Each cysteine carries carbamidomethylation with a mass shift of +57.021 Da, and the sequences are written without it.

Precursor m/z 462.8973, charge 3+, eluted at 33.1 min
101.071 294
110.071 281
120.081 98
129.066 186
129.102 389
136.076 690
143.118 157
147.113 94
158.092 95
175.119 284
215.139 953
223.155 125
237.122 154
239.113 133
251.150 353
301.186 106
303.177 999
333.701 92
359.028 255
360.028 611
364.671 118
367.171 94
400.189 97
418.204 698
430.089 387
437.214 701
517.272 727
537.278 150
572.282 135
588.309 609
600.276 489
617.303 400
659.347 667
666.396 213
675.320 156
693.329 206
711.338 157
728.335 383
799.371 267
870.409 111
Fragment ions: 101.071: imm Q | 110.071: imm H | 129.066: int GA | 136.076: imm Y | 158.092: y1-NH3+ | 175.119: y1+ | 223.155: a2+ | 251.150: b2+ | 303.177: y3+ | 364.671: b6++ | 400.189: b7++ | 418.204: y4+ | 437.214: b4+ | 517.272: y5+ | 572.282: a5+ | 588.309: y6+ | 600.276: b5+ | 659.347: y7+ | 728.335: b6+ | 799.371: b7+ | 870.409: b8+
Best match: HLGEYQAAVDGAR [99%]
PTMs: none
Molecular formula: C59H91N19O20
Explained intensity: 63%
Backbone bonds with an ion: 9 of 12
Taxon: Homo sapiens
Measured neutral mass: 1385.670 Da
Order not shown by the fragments: H1-L2, G3-E4, G11-A12

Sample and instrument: Sample source (organism): Homo sapiens. Experimental condition: material: healthy skin; clinical group: healthy volunteer. Proteolysis was carried out with trypsin. Which instrument and fragmentation? Q Exactive and HCD.